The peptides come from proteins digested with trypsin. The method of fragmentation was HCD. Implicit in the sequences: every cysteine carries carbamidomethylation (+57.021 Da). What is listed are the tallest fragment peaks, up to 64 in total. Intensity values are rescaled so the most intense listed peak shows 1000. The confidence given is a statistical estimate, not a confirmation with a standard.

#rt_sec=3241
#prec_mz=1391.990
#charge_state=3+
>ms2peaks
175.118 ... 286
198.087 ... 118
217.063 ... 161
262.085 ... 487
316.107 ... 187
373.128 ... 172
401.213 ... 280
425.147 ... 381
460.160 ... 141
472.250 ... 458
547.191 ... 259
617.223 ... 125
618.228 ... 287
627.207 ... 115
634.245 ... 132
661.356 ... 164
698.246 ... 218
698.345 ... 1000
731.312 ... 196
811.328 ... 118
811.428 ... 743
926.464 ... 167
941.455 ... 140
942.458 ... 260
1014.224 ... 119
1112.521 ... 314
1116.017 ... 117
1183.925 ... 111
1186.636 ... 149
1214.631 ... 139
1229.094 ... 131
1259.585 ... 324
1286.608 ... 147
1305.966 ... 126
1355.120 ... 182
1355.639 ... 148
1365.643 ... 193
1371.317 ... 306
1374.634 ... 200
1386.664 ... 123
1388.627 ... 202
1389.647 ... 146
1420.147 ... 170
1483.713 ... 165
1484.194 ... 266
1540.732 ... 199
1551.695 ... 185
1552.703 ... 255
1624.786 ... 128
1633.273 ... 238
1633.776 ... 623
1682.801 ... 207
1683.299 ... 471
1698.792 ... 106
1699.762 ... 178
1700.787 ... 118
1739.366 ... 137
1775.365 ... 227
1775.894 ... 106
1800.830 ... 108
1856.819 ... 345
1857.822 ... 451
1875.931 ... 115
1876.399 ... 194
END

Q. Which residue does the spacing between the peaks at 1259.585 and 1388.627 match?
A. The two peaks differ by 129.042; this matches glutamate (E), residue mass 129.043.

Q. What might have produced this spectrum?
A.
1. M(ox)NYSDAIVWLKEHDVKKEDGTFYEFGEDIPEAPER - very high

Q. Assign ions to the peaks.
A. 698.345 [y6], 811.428 [y7], 262.085 [b2], 472.250 [y4], 1857.822 [y16 isotope], 425.147 [b3], 1856.819 [y16], 1259.585 [y11], 1112.521 [y10], 175.118 [y1], 401.213 [y3], 1552.703 [y13 isotope], 698.246 [b6], 1388.627 [y12], 1551.695 [y13], 926.464 [y8], 634.245 [b6-CH4SO], 811.328 [b7], 198.087 [b2-CH4SO], 627.207 [b5], 1800.830 [b15-NH3]

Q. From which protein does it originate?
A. Asparagine--tRNA ligase, cytoplasmic (NARS1, O43776), residues 391 to 425.

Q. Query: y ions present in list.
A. y1, y3, y4, y6, y7, y8, y10, y11, y12, y13 and y16.